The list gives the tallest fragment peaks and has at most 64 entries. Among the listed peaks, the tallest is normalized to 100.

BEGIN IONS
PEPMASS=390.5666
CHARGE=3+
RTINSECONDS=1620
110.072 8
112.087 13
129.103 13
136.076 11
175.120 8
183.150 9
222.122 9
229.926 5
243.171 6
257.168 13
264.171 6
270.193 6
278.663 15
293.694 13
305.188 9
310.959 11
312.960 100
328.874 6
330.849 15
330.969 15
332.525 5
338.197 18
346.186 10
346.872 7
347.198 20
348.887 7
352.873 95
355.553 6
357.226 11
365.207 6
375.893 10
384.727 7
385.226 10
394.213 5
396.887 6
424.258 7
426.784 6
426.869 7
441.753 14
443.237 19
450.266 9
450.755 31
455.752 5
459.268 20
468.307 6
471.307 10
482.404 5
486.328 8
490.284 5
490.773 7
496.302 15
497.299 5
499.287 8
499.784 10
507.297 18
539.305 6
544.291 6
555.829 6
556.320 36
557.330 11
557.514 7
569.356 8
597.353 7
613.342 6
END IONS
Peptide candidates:
1. RLSRTPGNRI - 0.99
Mods: none | Calculated mass: 1168.6789 Da | Bond coverage: 8 of 9 | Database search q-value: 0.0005 | Protein: Large ribosomal subunit protein eL34 (RPL34, P49207) | Protein positions: 21-30 | Measured neutral mass: 1168.678 Da | Stretches of unproven order: R9-I10
Ion assignments: 459.27: y4+; 556.32: y5+; 278.66: y5++; 450.76: y8++; 507.30: y9++; 270.19: b2+; 357.23: b3+; 257.17: b4++; 384.73: b7++; 441.75: b8++; 496.30: b4-NH3+; 597.35: b5-NH3+; 112.09: imm(R-NH3)

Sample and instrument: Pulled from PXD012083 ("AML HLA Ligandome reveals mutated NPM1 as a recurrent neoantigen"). The sample was obtained from Homo sapiens. Recorded for this sample: material: peripheral blood mononuclear cells; clinical group: acute myeloid leukemia; extract: HLA-bound peptides (immunoprecipitation). Prep note: protease digestion skipped. Tandem mass spectra were obtained by HCD.